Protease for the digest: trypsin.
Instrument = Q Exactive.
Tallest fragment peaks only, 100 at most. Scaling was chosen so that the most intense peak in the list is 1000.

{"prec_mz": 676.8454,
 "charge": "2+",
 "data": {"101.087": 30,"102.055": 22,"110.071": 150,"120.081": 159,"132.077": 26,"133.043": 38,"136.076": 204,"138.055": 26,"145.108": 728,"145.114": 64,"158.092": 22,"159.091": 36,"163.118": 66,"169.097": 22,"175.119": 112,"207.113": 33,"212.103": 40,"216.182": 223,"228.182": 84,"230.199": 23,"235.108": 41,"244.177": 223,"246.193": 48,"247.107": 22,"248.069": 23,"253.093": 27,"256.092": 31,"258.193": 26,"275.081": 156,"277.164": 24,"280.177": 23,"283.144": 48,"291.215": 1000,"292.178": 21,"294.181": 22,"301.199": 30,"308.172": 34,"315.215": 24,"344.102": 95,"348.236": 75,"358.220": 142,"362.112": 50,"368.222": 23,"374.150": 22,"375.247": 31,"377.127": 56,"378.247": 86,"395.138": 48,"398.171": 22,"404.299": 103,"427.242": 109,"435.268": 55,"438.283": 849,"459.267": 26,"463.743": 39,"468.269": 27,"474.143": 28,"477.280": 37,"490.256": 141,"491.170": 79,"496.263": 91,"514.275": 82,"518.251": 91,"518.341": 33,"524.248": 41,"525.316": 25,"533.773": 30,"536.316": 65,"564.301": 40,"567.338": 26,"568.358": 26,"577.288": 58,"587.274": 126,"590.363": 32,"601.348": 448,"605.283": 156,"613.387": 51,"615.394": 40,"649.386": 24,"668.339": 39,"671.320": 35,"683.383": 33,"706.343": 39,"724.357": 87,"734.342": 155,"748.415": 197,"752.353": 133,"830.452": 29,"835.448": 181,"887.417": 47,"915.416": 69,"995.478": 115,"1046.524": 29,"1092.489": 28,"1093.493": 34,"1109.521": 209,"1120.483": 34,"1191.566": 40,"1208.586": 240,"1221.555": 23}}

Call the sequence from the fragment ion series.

In neutral form, the 2+ precursor at m/z 676.8454 has a mass of 1351.676 Da.

Starting from water plus a proton (19.018), the y series reads from the C-terminus:
y1 291.215: +272.197 = K(+144.10)
y2 438.283: +147.068 = F
y3 601.348: +163.065 = Y
y4 748.415: +147.067 = F
y5 835.448: +87.033 = S
y6 995.478: +160.030 = C(+57.02)
y7 1109.521: +114.043 = N
Going from the last y ion to the whole peptide (MH+): 243.16 = V with the terminal +144.10

b series from the N-terminal end, starting value H+ (1.007):
b1 244.177: +243.170 = V with the terminal +144.10
b2 358.220: +114.043 = N
b3 518.251: +160.031 = C(+57.02)
b4 605.283: +87.032 = S
b5 752.353: +147.070 = F
b6 915.416: +163.063 = Y
Delta (MH+ - H2O - last b): 419.26 = possibly F + K(+144.10)

[iTRAQ4plex]-VNC[Carbamidomethyl]SFYFK[iTRAQ4plex], calculated mass 1351.684 Da, is the peptide that was matched.

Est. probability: 0.99
Peaks accounted for: y1 = 291.215 | y2 = 438.283 | tag ion = 145.108 | y3 = 601.348 | a1 = 216.182 | b1 = 244.177 | y7 = 1109.521 | immonium Y = 136.076 | y4 = 748.415 | y5 = 835.448 | immonium F = 120.081 | b4 = 605.283 | internal-NC[Carbamidomethyl] = 275.081 | b5-H2O = 734.342 | b2 = 358.220 | a3 = 490.256 | b5 = 752.353 | b4-H2O = 587.274 | y6 = 995.478 | internal-NC[Carbamidomethyl]S-H2O = 344.102 | b3 = 518.251 | a5 = 724.357 | b6 = 915.416 | a4 = 577.288 | internal-C[Carbamidomethyl]SF-H2O = 377.127 | internal-NC[Carbamidomethyl]S = 362.112 | internal-C[Carbamidomethyl]SF = 395.138 | a6 = 887.417 | internal-SF = 235.108 | p-NH3^2 = 668.339 | immonium C(cam) = 133.043 | y7-NH3 13C = 1093.493 | internal-SF-CO = 207.113 | y7-NH3 = 1092.489 | internal-C[Carbamidomethyl]S = 248.069 | internal-SFY = 398.171